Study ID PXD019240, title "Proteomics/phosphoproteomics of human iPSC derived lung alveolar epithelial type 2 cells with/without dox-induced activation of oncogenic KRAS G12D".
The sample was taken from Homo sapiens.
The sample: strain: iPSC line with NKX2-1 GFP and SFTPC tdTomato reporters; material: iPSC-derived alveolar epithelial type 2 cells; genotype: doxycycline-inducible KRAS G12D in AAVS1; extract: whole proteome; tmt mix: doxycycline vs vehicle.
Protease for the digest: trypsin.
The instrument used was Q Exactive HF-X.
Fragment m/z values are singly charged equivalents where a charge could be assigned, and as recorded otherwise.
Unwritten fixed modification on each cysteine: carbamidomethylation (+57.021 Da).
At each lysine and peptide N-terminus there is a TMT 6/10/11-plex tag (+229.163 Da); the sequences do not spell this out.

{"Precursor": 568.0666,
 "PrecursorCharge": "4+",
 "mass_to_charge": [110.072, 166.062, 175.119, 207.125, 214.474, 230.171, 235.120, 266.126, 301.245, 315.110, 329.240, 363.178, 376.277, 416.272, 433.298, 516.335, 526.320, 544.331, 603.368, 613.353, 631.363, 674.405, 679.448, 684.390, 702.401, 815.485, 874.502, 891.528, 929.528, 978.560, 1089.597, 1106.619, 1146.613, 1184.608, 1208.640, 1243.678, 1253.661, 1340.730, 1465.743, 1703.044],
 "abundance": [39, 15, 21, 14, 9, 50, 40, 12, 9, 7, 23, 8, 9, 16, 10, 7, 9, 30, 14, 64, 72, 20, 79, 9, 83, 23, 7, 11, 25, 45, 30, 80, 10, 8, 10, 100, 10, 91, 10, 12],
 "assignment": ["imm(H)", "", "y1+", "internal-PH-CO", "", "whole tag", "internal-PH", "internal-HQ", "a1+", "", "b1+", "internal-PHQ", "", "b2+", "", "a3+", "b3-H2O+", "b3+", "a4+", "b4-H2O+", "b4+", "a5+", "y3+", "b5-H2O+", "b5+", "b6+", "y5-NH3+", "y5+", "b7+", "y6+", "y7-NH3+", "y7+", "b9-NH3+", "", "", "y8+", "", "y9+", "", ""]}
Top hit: VSQSALNPHQSPDFKR 0.99
Mods: only the fixed ones
Matched intensity: 91%
Bond coverage: 13 of 15
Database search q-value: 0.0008
Taxon: Homo sapiens
Neutral mass: 2268.237 Da
Order not shown by the fragments: P12-D13, F14-K15